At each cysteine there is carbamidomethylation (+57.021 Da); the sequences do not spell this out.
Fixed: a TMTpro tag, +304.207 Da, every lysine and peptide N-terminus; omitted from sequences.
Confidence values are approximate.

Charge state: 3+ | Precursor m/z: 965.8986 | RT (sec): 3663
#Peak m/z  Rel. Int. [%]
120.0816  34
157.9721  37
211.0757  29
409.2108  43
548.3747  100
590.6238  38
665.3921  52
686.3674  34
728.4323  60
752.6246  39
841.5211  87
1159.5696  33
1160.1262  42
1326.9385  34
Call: YFILPDSLPLDTLLVDVEPK, probability 60%; or none of these, probability 40%
Measured neutral mass: 2894.674 Da
Marked peaks: 548.3747 y2 | 841.5211 b4 | 728.4323 b3 | 120.0816 immonium F

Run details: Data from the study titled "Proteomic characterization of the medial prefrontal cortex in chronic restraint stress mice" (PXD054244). The sample was taken from Mus musculus. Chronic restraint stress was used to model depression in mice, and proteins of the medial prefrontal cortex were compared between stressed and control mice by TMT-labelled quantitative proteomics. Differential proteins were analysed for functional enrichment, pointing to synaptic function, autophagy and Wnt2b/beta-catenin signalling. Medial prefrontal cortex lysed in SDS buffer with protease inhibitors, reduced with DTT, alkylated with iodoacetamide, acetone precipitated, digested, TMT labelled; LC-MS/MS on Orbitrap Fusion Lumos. Sample conditions: material: medial prefrontal cortex. Digestion was done with trypsin. MS instrument: Orbitrap Fusion Lumos.